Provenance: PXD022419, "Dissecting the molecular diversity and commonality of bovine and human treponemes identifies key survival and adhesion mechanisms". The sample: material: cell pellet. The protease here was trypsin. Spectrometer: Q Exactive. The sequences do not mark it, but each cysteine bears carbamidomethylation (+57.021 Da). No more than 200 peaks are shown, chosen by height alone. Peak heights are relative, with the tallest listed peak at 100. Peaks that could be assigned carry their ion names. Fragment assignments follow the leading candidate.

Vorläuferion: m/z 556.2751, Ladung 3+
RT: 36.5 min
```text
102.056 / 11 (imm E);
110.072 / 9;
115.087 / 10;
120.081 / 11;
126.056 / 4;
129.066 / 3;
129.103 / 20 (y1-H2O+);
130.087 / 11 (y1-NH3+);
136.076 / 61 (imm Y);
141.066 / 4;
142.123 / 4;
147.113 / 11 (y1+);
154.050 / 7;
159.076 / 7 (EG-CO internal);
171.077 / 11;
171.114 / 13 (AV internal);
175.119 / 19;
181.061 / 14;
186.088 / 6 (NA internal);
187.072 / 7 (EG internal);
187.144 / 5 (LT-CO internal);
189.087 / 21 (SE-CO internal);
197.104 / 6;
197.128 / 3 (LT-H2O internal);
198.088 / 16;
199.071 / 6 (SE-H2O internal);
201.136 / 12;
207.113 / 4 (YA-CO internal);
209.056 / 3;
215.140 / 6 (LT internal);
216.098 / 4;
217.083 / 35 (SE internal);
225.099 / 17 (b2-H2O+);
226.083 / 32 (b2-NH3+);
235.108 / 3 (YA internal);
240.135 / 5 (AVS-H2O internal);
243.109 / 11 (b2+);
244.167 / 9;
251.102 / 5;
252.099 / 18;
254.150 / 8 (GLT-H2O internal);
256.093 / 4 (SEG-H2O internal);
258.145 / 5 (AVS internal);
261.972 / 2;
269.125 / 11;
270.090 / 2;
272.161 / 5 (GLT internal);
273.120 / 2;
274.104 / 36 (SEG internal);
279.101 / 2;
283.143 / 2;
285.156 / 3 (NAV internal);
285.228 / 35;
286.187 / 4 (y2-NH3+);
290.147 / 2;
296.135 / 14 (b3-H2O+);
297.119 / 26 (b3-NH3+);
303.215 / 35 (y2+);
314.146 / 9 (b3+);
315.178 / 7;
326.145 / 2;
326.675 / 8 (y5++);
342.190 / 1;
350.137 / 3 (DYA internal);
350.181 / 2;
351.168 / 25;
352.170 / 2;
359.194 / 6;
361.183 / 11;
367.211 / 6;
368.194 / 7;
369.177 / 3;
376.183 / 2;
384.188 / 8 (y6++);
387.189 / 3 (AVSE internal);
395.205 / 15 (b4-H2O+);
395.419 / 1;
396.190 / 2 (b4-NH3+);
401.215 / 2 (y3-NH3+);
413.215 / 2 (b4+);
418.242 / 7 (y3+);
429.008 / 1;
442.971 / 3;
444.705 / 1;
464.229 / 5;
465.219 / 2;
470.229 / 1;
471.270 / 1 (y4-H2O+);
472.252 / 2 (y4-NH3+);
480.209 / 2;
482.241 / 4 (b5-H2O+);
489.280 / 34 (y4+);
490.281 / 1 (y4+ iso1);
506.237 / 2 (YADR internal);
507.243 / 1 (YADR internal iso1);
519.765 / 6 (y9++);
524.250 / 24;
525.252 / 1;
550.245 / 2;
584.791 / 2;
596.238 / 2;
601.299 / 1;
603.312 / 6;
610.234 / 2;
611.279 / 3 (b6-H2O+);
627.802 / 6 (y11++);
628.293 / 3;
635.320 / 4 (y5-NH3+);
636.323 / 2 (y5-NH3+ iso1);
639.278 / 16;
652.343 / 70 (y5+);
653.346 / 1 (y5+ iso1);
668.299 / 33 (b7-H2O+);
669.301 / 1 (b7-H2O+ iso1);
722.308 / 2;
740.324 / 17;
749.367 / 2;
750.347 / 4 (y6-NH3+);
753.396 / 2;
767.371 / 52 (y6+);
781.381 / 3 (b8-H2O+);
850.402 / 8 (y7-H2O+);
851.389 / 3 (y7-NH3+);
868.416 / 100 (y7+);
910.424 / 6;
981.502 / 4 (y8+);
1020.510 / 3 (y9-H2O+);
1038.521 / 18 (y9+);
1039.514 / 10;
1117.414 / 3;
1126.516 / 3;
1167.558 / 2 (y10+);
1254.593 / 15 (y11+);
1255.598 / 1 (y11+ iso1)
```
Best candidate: QNAVSEGLTDYADRK [near certain, 99%]
PTMs: none
Monoisotopic mass: 1665.7958 Da
Bonds covered: 13 of 14
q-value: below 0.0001
Protein match: Aldehyde-alcohol dehydrogenase (adhE, A0A0B7H3C5)
Location: 463-477
Neutral mass: 1665.803 Da